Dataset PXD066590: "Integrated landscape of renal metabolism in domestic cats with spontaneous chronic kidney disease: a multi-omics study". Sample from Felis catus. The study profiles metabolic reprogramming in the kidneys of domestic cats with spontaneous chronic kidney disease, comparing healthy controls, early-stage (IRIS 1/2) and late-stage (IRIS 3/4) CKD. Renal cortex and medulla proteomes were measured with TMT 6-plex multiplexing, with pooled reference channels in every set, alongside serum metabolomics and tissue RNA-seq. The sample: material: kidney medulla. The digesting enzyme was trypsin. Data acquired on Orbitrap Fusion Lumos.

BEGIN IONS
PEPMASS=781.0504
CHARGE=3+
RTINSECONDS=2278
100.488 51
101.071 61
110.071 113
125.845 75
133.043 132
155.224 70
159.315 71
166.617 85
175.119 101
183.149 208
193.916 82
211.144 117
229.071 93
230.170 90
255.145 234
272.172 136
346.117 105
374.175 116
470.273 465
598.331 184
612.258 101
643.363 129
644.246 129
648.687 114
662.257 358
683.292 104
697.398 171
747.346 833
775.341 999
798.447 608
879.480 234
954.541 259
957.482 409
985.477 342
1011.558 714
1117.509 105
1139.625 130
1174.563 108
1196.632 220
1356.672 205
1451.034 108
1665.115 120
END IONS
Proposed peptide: REEC(cam)SIPIC(cam)GQGGVTVQPTPR
Certainty: 0.99
Modified residues: carbamidomethylation on C4 and carbamidomethylation on C9; Molecular formula: C96H161N31O33S2; Monoisotopic mass: 2340.1314 Da; Precursor error: -0.9 ppm; Share of listed intensity explained: 78%; Cleavages seen: 13 of 20; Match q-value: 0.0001; Observed mass: 2340.129 Da
Annotation:
101.071,immonium Q
133.043,immonium C(cam)
175.119,y1
183.149,internal-IP-CO
211.144,internal-IP
255.145,y2-NH3
272.172,y2
346.117,internal-C(cam)GQ
470.273,y4
598.331,y5
644.246,b5-H2O
662.257,b5
697.398,y6
747.346,a6
775.341,b6
798.447,y7
954.541,y9
957.482,a8
985.477,b8
1011.558,y10
1139.625,y11
1196.632,y12
1356.672,y13